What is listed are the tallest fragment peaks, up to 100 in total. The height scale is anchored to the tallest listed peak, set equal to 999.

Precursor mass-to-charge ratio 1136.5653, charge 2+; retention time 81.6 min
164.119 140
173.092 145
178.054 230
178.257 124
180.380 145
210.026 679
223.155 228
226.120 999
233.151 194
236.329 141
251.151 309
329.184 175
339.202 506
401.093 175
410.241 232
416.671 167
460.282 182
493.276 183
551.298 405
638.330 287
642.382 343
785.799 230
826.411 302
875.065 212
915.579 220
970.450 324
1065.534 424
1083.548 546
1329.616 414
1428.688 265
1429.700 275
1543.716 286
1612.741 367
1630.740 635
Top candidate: HLSNVSSTGSIDMVDSPQLATL (99%)
PTMs: none; Calculated monoisotopic mass: 2271.1053 Da; Mass error: +4.7 ppm; Bond coverage: 10 of 21; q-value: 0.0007; Protein's organism: Homo sapiens
Fragment annotation:
226.120  internal PQ
1630.740  b16
1083.548  b11
339.202  internal PQL
1065.534  b11-H2O
1329.616  b13
551.298  b5
1612.741  b16-H2O
642.382  y6
251.151  b2
826.411  b8
638.330  b6
1543.716  b15
1429.700  y14-NH3
1428.688  b14
410.241  internal PQLA
223.155  a2
233.151  y2
173.092  internal AT

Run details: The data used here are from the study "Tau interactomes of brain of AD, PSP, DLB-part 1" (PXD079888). The sample originates from Homo sapiens. Sample details: material: postmortem brain; clinical group: dementia with Lewy bodies; treatment: pull-down with T18 anti-misfolded tau antibody. enzyme=trypsin. Recorded with HCD fragmentation (instrument: Q Exactive).